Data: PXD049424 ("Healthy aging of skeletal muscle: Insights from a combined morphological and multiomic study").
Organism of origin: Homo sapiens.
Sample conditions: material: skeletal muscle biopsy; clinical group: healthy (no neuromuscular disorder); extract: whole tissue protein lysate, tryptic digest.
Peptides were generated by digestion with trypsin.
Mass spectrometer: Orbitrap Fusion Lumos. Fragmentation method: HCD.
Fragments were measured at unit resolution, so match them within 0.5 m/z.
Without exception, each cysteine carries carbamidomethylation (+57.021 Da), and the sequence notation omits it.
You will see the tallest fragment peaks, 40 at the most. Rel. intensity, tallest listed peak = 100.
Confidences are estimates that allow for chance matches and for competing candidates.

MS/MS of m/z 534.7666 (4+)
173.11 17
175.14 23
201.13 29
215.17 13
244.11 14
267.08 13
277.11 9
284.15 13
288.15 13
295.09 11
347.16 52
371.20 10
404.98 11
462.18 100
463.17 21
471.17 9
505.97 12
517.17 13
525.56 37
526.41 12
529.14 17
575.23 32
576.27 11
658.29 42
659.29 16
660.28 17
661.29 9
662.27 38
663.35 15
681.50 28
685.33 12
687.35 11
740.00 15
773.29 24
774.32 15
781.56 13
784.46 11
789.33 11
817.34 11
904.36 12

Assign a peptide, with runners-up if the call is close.
GTEKLEPSDKFEISIDGDR, 0.99

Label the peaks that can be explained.
* 462.18 = y4
* 347.16 = y3
* 658.29 = b6
* 662.27 = y6
* 575.23 = y5
* 681.50 = b12²⁺
* 175.14 = y1
* 463.17 = y4 M+1
* 660.28 = y17³⁺
* 529.14 = b5
* 659.29 = b6 M+1
* 740.00 = y13²⁺
* 663.35 = y6 M+1
* 288.15 = b3 or y5²⁺
* 781.56 = b14²⁺
* 904.36 = y8
* 576.27 = y5 M+1

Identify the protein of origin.
Titin (TTN, Q8WZ42), residues 9620 to 9638.